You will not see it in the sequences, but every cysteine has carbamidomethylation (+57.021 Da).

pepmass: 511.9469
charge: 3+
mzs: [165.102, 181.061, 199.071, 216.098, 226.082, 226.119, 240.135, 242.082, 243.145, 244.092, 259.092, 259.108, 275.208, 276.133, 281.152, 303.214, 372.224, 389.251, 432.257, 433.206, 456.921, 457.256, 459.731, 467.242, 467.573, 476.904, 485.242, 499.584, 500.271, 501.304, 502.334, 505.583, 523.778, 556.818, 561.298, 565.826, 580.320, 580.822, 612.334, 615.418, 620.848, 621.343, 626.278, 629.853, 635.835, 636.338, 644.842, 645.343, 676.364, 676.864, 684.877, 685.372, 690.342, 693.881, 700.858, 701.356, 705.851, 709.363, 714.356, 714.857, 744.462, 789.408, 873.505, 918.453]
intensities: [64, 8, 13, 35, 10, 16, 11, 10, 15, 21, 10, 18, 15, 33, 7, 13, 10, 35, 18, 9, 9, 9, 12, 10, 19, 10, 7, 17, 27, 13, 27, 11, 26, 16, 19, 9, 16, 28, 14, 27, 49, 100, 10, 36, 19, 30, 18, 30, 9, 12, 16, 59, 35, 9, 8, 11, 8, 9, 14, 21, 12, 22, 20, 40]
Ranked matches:
  FQQEKEELINKK	99%
Molecular formula: C68H112N18O22
Calculated mass: 1532.8199 Da
Precursor error: -0.6 ppm
Matched intensity: 36%
Cleavages seen: 10 of 11
Residues whose order the peaks leave open: none
Labelled peaks:
275.208 y2+
389.251 y3+
502.334 y4+
615.418 y5+
744.462 y6+
873.505 y7+
501.304 y8++
565.826 y9++
629.853 y10++
693.881 y11++
276.133 b2+
372.224 y3-NH3+
556.818 y9-H2O++
620.848 y10-H2O++
621.343 y10-NH3++
684.877 y11-H2O++
259.108 b2-NH3+
500.271 int KEEL

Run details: Sample: Homo sapiens. For digestion, trypsin was used. The experiment used Orbitrap Exploris 480 as its mass spectrometer. The peak lists were processed by MaxQuant, which moves fragments of known charge to their 1+ m/z.